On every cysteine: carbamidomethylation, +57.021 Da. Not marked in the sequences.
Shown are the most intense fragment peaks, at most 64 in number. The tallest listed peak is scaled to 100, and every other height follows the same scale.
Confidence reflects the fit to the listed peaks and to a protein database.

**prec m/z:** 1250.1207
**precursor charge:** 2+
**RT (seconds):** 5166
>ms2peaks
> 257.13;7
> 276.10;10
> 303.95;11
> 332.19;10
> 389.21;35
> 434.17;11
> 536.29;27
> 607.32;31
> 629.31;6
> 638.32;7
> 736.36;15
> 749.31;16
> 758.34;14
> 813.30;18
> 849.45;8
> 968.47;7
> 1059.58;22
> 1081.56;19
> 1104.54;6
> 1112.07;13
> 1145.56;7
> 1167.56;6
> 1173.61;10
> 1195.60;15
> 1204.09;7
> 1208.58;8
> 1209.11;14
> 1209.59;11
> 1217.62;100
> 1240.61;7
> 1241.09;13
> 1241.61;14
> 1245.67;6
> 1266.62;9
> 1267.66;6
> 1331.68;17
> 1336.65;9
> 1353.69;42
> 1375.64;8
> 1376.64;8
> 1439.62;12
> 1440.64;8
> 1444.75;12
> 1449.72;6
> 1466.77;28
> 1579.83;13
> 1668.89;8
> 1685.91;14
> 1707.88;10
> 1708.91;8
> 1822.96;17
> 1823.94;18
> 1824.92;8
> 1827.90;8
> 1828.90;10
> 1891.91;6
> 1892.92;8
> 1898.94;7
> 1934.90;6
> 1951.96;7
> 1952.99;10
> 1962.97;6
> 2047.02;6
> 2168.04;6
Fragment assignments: {"y3+ +NAK": 332.19, "y4+ +G": 389.21, "y5+ +F": 536.29, "y6+ +A": 607.32, "y7+ +E": 736.36, "y8+ +L": 849.45, "y10+ +PL": 1059.58, "y11+ +N": 1173.61, "y17+": 1823.94, "y18+ +E": 1952.99, "b2+ +M[+15.9949]Q": 276.10, "b4+ +GT": 434.17, "b17+": 1892.92, "b20+ +AFG": 2168.04, "y16-H2O+": 1708.91, "y18-NH3++": 968.47, "p-NH3++": 1241.61}
Suggested sequence: M[+15.9949]QGTLED[-18.0106]QIIQANPLLEAFGNAK
P(correct): 50%
Competing matches: M[+15.9949]QGTLE[-18.0106]DQIIQANPLLEAFGNAK (5%)
The doubt is over which residue is modified.

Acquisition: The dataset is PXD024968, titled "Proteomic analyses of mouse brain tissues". The sample is from Mus musculus. Protease: trypsin. These are HCD spectra acquired on Q Exactive HF.